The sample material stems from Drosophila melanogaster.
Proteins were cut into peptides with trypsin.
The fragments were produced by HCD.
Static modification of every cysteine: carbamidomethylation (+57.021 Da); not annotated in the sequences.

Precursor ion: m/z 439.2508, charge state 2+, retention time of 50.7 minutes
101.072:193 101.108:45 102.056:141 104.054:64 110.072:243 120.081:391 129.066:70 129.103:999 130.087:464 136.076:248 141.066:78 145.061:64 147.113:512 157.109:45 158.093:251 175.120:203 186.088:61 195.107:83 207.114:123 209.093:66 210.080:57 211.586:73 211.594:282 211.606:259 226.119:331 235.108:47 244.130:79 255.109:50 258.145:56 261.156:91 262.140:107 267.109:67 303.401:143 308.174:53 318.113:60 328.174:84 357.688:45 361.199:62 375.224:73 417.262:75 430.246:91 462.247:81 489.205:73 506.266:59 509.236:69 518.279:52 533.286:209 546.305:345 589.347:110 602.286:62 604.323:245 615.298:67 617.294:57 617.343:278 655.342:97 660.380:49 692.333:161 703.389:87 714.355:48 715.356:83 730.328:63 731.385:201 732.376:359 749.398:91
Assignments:
m/z 147.113: y1 +K
m/z 261.156: y2 +N
m/z 361.199: y6++
m/z 417.262: b3 +RLF
m/z 546.305: b4 +E
m/z 617.343: b5 +A
m/z 731.385: b6 +N
m/z 129.103: y1-H2O
m/z 130.087: y1-NH3
m/z 244.130: y2-NH3
m/z 714.355: b6-NH3
m/z 589.347: a5
m/z 703.389: a6
m/z 430.246: prec-H2O++
m/z 101.108: immonium K
m/z 102.056: immonium E
m/z 120.081: immonium F
Likeliest peptide: RLFEANK
Conf.: 0.98
Matched intensity: 42% | Order not fixed by the main ion series: L2-F3